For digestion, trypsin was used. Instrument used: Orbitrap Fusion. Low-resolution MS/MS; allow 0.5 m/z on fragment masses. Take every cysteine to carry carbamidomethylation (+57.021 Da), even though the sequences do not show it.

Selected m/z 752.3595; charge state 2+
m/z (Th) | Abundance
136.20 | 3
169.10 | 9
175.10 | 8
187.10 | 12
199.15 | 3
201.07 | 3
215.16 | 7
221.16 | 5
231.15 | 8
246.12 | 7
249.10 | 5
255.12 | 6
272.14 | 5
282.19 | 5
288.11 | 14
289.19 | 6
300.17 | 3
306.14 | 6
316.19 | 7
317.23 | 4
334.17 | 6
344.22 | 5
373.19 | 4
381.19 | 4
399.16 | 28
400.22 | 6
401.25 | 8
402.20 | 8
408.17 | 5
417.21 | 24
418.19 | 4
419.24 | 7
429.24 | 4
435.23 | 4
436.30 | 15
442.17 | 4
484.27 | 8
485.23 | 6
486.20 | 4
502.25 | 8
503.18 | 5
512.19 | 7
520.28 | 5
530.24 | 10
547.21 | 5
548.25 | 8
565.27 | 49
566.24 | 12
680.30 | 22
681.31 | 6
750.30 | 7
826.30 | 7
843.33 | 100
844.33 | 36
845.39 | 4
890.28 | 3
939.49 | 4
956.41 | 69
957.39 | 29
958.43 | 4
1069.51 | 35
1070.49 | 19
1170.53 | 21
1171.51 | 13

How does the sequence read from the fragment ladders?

The precursor ion at m/z 752.3595 carries charge 2+, so its neutral mass is 1502.704 Da.

y series (read from the C-terminus; start 19.018, water plus a proton):
y1 175.10: +156.08 = R
y2 289.19: +114.09 = N
y3 436.30: +147.11 = F
y4 565.27: +128.97 = E
y5 680.30: +115.03 = D
y6 843.33: +163.03 = Y
y7 956.41: +113.08 = L/I
y8 1069.51: +113.10 = L/I
y9 1170.53: +101.02 = T
Final y -> MH+: 333.18 = a gap that fits F + W, or M(+15.99) + W (order open)

Here is the b series, read from the N-terminus and starting from a proton (1.007):
b? 187.10: +186.09 = a gap that fits W, or A + D, or E + G, or S + V (order open)
b? 334.17: +147.07 = F
b? 435.23: +101.06 = T
b? 548.25: +113.02 = L/I

These steps get as far as {186.09}FTLLYDEFNR, leaving the gaps open. Leu and Ile weigh the same, so both are written L.

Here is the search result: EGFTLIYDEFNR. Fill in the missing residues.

186.09: EG, 186.064 by calculation
Calculated mass 1502.704 Da; observed 1502.704 Da.

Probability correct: 0.99
Annotated peaks:
* 175.10 = y1
* 289.19 = y2
* 436.30 = y3
* 565.27 = y4
* 680.30 = y5
* 843.33 = y6
* 956.41 = y7
* 1069.51 = y8
* 1170.53 = y9
* 187.10 = b2
* 334.17 = b3
* 435.23 = b4
* 548.25 = b5
* 272.14 = y2-NH3
* 419.24 = y3-NH3
* 547.21 = y4-H2O
* 826.30 = y6-NH3
* 169.10 = b2-H2O
* 316.19 = b3-H2O
* 417.21 = b4-H2O
* 530.24 = b5-H2O
* 306.14 = a3
* 520.28 = a5
* 136.20 = imm Y
* 566.24 = y4 isotope
* 681.31 = y5 isotope
* 844.33 = y6 isotope
* 957.39 = y7 isotope
* 1070.49 = y8 isotope
* 1171.51 = y9 isotope